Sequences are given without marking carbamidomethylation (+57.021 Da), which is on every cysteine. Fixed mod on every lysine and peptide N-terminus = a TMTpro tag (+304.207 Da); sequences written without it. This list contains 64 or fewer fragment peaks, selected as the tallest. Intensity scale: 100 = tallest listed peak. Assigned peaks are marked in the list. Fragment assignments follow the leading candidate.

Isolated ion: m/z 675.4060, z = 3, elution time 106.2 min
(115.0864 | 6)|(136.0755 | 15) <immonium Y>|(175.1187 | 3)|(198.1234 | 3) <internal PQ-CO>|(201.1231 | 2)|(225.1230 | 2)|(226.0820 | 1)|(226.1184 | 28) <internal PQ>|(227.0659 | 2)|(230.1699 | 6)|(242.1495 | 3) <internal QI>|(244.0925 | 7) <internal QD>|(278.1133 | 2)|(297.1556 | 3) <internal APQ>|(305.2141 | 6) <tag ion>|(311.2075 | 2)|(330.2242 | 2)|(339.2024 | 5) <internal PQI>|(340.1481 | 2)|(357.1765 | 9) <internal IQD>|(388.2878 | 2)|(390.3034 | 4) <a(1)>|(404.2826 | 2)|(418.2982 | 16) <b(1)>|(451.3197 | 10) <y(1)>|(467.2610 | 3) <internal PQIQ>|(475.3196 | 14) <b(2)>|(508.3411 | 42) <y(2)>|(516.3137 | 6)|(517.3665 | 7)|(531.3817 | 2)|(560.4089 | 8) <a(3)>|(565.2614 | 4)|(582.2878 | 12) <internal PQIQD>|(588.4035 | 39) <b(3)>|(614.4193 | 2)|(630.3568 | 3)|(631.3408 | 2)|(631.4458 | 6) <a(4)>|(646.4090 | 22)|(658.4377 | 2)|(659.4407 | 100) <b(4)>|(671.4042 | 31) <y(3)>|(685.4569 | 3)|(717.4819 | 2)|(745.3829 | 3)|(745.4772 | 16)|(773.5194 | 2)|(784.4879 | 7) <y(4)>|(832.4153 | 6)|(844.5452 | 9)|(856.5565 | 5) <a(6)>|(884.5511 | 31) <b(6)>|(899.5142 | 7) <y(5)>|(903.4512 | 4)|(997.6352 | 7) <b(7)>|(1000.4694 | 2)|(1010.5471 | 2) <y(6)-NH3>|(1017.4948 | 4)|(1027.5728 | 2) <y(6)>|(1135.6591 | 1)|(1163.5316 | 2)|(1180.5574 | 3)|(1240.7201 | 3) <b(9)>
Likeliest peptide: LGLAPQIQDLYGK
Confidence: 0.99
Calculated mass: 2023.1963 Da
Mass error: -0.1 ppm
Intensity explained: 76%
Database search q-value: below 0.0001

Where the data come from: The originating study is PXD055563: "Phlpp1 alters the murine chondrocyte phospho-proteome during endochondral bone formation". Organism(s): Mus musculus. The sample: material: chondrocytes; extract: total protein (unenriched); fraction: 05. The protease used was trypsin. Data acquired on Orbitrap Fusion Lumos.